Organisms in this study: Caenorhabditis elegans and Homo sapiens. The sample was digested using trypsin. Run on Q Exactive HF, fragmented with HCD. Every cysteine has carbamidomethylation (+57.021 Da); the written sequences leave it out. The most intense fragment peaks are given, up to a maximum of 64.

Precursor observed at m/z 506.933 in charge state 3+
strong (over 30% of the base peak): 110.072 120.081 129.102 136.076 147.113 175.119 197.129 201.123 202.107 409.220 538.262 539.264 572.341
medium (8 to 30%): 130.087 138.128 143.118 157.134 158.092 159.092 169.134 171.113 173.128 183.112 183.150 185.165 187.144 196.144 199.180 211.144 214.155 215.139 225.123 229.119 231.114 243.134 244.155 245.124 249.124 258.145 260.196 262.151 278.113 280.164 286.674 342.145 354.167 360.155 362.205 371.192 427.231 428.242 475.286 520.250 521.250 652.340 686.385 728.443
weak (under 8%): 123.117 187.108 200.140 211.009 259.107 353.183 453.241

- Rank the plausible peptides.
  QIEVAEYNPLSQK [99%]

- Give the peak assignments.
  147.113,y1
362.205,y3
475.286,y4
572.341,y5
286.674,y5^2+
686.385,y6
371.192,b3
129.102,y1-H2O
130.087,y1-NH3
258.145,y2-NH3
225.123,b2-NH3
353.183,b3-H2O
354.167,b3-NH3
214.155,a2
136.076,imm(Y)

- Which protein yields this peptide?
  Ammonium transporter AmtB-like domain-containing protein (rhr-1, Q22947, Caenorhabditis elegans), residues 449 to 461; number of other genes with the same peptide: 1.

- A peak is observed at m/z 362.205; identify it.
  m/z 362.205 is assigned as y3, that is, the last 3 residues (SQK), charge 1+.